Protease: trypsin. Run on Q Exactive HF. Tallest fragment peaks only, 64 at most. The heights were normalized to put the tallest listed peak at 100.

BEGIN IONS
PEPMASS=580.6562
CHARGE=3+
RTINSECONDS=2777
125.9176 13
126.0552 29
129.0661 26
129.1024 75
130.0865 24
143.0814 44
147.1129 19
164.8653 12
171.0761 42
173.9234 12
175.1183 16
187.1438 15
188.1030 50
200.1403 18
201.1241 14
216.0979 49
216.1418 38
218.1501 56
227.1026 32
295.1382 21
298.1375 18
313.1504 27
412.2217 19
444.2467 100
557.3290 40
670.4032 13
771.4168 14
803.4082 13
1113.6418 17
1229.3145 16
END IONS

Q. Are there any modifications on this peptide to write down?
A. No, there is none to report.

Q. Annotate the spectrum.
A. 147.1129: y1 +K | 218.1501: y2 +A | 444.2467: y4 +PE | 557.3290: y5 +I | 771.4168: y7 +VD | 1113.6418: y10 +TKI | 216.0979: b2 +NT | 313.1504: b3 +P | 129.1024: y1-18 | 130.0865: y1-17 | 200.1403: y2-18 | 201.1241: y2-17 | 295.1382: b3-18 | 188.1030: a2 | 227.1026: internal-PE | 298.1375: internal-PEA | 412.2217: internal-PSQV

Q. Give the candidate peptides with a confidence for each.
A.
1) NTPSQVTKIVDIPEAK 0.99

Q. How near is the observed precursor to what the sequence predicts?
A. theoretical_mz=580.6561; error=+0.1 ppm.

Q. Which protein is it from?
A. SMP-30/Gluconolactonase/LRE-like region domain-containing protein (IFM60648_05538, A0ABQ1ADR5, Aspergillus lentulus), residues 162 to 177 (not unique: other genes encoding it, 2).

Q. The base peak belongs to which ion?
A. At m/z 444.2467 the ion is y4, which denotes the last 4 residues (PEAK), charge 1+.

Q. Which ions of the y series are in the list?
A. y1, y2, y4, y5, y7 and y10.